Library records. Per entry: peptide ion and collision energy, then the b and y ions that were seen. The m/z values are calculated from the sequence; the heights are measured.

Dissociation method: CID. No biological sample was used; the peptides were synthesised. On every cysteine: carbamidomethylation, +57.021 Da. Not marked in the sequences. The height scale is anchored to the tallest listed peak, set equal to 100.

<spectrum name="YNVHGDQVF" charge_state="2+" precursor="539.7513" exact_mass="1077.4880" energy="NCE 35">
<productMz>166.086 265.155 278.114 343.648 351.664 377.182 393.213 401.198 407.678 457.212 458.220 508.240 514.241 565.262 571.262 686.289 702.321 814.348 913.416 915.432</productMz>
<RelativeIntensity>28.4 9.9 2.5 2.5 19.8 2.5 8.6 3.7 25.9 100.0 43.2 42.0 4.9 1.2 2.5 8.6 1.2 45.7 86.4 2.5</RelativeIntensity>
<ann>"y1+" "y2+" "b2+" "b6++" "y6++" "b3+" "y3+" "y7++" "b7++" "b8++" "y8++" "y4+" "b4+" "y5+" "b5+" "b6+" "y6+" "b7+" "b8+" "y8+"</ann>
</spectrum>

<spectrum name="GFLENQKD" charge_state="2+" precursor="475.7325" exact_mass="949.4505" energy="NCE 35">
<productMz>205.097 252.624 262.140 318.181 373.688 390.198 409.214 447.224 504.241 561.267 633.284 689.325 746.368 817.420</productMz>
<RelativeIntensity>57.0 3.0 19.0 38.0 93.0 10.0 48.0 49.0 53.0 5.0 90.0 27.0 100.0 29.0</RelativeIntensity>
<ann>"b2+" "y4++" "y2+" "b3+" "y6++" "y3+" "b7++" "b4+" "y4+" "b5+" "y5+" "b6+" "y6+" "b7+"</ann>
</spectrum>

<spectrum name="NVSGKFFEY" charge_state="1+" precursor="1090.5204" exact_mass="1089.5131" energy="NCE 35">
<productMz>358.172 486.267 605.261 633.336 733.356 780.404 790.377 877.409 909.446 976.477</productMz>
<RelativeIntensity>2.0 16.0 4.0 52.0 10.0 52.0 26.0 54.0 100.0 7.0</RelativeIntensity>
<ann>"b4+" "b5+" "y4+" "b6+" "y5+" "b7+" "y6+" "y7+" "b8+" "y8+"</ann>
</spectrum>

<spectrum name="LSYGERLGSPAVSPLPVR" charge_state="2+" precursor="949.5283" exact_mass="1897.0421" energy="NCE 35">
<productMz>371.240 468.287 484.324 511.803 530.775 540.314 550.251 566.293 581.377 659.344 668.409 674.907 706.352 707.870 739.428 764.412 767.477 812.938 819.436 838.515 849.470 862.473 876.457 892.986 935.567 963.489 1022.599 1060.542 1079.621 1131.579 1192.705 1230.648 1317.680 1414.733 1527.817 1624.869 1723.938</productMz>
<RelativeIntensity>10.1 1.1 1.1 1.1 2.2 3.4 1.1 1.1 29.2 4.5 41.6 100.0 31.5 7.9 5.6 4.5 20.2 3.4 10.1 5.6 25.9 3.4 16.9 6.7 94.4 12.4 25.9 3.4 79.8 10.1 68.6 30.3 33.7 2.2 51.7 2.2 25.9</RelativeIntensity>
<ann>"y3+" "y9++" "y4+" "y10++" "b10++" "y11++" "b5+" "b11++" "y5+" "b13++" "y6+" "y13++" "b6+" "b14++" "y14++" "b15++" "y7+" "b16++" "b7+" "y8+" "y16++" "b17++" "b8+" "y17++" "y9+" "b9+" "y10+" "b10+" "y11+" "b11+" "y12+" "b12+" "b13+" "b14+" "b15+" "b16+" "b17+"</ann>
</spectrum>

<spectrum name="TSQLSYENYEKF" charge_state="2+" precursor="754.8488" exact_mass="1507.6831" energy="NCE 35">
<productMz>294.181 317.146 423.224 430.230 517.262 586.287 596.780 660.809 672.309 680.325 700.330 704.325 809.368 829.373 923.411 992.436 1079.468 1086.474 1192.552 1215.516 1320.611 1343.611</productMz>
<RelativeIntensity>20.0 10.0 10.0 32.0 17.0 18.0 2.0 42.0 19.0 16.0 41.0 19.0 20.0 29.0 6.0 32.0 100.0 15.0 36.0 60.0 2.0 5.0</RelativeIntensity>
<ann>"y2+" "b3+" "y3+" "b4+" "b5+" "y4+" "y9++" "y10++" "b11++" "b6+" "y5+" "y11++" "b7+" "y6+" "b8+" "y7+" "y8+" "b9+" "y9+" "b10+" "y10+" "b11+"</ann>
</spectrum>

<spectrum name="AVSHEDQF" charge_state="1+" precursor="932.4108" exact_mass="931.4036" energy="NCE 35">
<productMz>395.204 524.246 538.214 639.273 675.273 762.305 767.332 861.374</productMz>
<RelativeIntensity>7.0 33.0 3.0 55.0 31.0 82.0 100.0 3.0</RelativeIntensity>
<ann>"b4+" "b5+" "y4+" "b6+" "y5+" "y6+" "b7+" "y7+"</ann>
</spectrum>

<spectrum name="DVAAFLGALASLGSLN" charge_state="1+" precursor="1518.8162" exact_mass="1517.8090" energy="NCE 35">
<productMz>745.388 774.436 858.472 902.494 929.509 1016.541 1129.625 1162.647 1186.647 1273.679 1386.763</productMz>
<RelativeIntensity>8.2 2.0 24.5 2.0 40.8 18.4 28.6 2.0 67.3 26.5 100.0</RelativeIntensity>
<ann>"b8+" "y8+" "b9+" "y10+" "b10+" "b11+" "b12+" "y12+" "b13+" "b14+" "b15+"</ann>
</spectrum>